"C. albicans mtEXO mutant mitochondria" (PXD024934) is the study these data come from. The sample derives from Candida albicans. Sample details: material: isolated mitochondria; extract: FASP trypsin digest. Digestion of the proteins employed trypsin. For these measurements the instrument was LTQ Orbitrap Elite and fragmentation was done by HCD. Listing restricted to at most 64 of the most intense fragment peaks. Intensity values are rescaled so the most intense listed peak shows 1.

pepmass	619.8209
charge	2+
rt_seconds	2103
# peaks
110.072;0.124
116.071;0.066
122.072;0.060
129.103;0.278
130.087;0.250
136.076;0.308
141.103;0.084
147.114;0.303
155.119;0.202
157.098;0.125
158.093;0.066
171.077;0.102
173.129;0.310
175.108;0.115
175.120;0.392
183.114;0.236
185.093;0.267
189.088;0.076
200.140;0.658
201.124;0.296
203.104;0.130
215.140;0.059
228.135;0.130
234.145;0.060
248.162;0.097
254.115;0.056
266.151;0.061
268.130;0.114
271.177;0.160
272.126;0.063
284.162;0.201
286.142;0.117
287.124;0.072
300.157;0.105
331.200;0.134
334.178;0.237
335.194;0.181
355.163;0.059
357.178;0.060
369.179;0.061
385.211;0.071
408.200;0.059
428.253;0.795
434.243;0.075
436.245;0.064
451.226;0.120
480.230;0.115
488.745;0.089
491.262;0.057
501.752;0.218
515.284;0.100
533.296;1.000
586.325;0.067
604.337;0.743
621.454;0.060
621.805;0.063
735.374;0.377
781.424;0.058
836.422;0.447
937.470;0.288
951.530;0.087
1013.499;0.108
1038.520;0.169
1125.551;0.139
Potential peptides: {"LSTTTMAPTSTK": "99%"}
PTMs: none
Chemical formula: C51H91N13O20S
Calculated mass: 1237.6224 Da
Precursor error: +3.9 ppm
Share of listed intensity explained: 56%
Cleavages seen: 11 of 11
From protein: Glutathione reductase (GLR1, Q59NQ5)
Location: 21-32
Order not fixed by the main ion series: none
Assignments:
- 129.103: y1-H2O
- 130.087: y1-NH3
- 147.114: y1
- 171.077: internal ST-H2O
- 173.129: a2
- 175.108: internal TT-CO
- 183.114: b2-H2O
- 185.093: internal TT-H2O
- 189.088: internal ST
- 201.124: b2
- 203.104: internal TT
- 248.162: y2
- 268.130: internal PTS-H2O
- 284.162: b3-H2O
- 286.142: internal PTS
- 335.194: y3
- 357.178: internal APTS
- 385.211: b4-H2O
- 436.245: y4
- 515.284: y5-H2O
- 533.296: y5
- 586.325: y6-H2O
- 604.337: y6
- 735.374: y7
- 836.422: y8
- 937.470: y9
- 1038.520: y10
- 1125.551: y11